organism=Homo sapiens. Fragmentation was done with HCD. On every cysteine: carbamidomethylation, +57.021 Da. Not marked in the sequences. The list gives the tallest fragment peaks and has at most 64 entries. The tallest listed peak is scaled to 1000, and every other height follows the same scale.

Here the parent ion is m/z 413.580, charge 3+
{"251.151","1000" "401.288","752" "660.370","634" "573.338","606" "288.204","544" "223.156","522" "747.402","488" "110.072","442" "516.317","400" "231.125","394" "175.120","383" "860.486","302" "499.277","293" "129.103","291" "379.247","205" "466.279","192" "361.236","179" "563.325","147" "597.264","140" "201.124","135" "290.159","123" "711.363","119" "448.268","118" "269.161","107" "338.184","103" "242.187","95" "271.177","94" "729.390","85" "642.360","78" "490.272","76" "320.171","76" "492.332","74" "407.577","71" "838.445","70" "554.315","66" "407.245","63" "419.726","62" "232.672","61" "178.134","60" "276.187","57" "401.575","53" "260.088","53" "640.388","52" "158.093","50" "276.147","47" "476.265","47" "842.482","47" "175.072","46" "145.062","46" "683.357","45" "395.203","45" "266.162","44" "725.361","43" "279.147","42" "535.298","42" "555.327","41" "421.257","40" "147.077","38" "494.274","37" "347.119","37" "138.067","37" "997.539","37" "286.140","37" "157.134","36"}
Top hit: LKHLSSGDLLR
Estimated probability: 0.99
Chemical formula: C54H95N17O16
Theoretical neutral mass: 1237.7143 Da
Bonds covered: 10 of 10
Source protein: GTP:AMP phosphotransferase AK3, mitochondrial (AK3, Q9UIJ7)
Annotated peaks: HL internal (251.151); y3 (401.288); y6 (660.370); y5 (573.338); y2 (288.204); HL-CO internal (223.156); y7 (747.402); imm. H (110.072); y4 (516.317); y1 (175.120); y8 (860.486); y9++ (499.277); b3 (379.247); KHLS internal (466.279); b3-H2O (361.236); y10++ (563.325); LS internal (201.124); HLS internal (338.184); b2 (242.187); y2-NH3 (271.177); y7-H2O (729.390); y6-H2O (642.360); y9-H2O++ (490.272); HLS-H2O internal (320.171); b4 (492.332); p-H2O+++ (407.577); b8 (838.445); y10-H2O++ (554.315); b8++ (419.726); SGD internal (260.088); y1-NH3 (158.093); b9++ (476.265); y8-H2O (842.482); SS internal (175.072); SG internal (145.062); KH internal (266.162); y5-H2O (555.327); SS-CO internal (147.077); SSGD internal (347.119); y9 (997.539); GDL internal (286.140)